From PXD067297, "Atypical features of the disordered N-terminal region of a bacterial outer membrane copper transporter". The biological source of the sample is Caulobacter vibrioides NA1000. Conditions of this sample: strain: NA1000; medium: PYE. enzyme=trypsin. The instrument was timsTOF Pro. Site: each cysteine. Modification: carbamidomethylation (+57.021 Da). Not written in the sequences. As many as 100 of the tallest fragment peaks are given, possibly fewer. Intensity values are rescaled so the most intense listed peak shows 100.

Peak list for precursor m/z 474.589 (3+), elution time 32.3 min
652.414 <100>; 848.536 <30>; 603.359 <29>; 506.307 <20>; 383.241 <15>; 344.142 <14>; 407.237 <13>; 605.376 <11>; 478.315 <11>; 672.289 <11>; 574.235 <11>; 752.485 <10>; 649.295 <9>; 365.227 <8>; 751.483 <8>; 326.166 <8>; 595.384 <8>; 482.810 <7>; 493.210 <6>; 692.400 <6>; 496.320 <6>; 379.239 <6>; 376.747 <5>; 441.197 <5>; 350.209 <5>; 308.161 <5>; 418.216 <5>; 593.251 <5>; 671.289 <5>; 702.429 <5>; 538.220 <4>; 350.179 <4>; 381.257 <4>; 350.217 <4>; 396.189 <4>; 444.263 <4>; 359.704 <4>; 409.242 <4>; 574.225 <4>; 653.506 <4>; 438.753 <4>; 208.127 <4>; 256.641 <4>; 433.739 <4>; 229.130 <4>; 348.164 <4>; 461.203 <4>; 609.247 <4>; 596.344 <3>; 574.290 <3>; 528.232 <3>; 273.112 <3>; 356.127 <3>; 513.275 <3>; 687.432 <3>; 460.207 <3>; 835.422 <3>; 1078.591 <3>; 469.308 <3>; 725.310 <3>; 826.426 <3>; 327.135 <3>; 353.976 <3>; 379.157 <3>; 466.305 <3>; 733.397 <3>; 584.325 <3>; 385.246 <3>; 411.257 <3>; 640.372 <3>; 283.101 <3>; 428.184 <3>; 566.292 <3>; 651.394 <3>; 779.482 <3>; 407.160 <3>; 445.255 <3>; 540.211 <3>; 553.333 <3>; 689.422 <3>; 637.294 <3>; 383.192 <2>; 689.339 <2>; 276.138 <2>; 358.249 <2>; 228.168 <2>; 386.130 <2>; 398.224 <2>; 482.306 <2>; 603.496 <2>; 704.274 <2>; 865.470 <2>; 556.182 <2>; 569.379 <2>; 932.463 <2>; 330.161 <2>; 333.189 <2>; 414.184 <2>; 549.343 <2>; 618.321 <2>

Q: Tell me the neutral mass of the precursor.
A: From (m/z − 1.00728) × 3 we get 1420.745 Da.

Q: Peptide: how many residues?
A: Peptide length = 13 residues.

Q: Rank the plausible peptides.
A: ETLDDPVGVIHVK, probability 99%

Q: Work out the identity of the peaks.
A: {"350.217": "internal VIH", "365.227": "y3-H2O", "383.241": "y3", "407.237": "internal GVIH", "441.197": "b4-H2O", "466.305": "internal PVGVI", "478.315": "y4-H2O", "496.320": "y4", "574.235": "b5", "596.344": "y11++", "603.359": "internal PVGVIH", "652.414": "y6", "671.289": "b6", "751.483": "y7", "848.536": "y8", "1078.591": "y10"}

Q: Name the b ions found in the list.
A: b5 and b6.

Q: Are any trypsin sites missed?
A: No.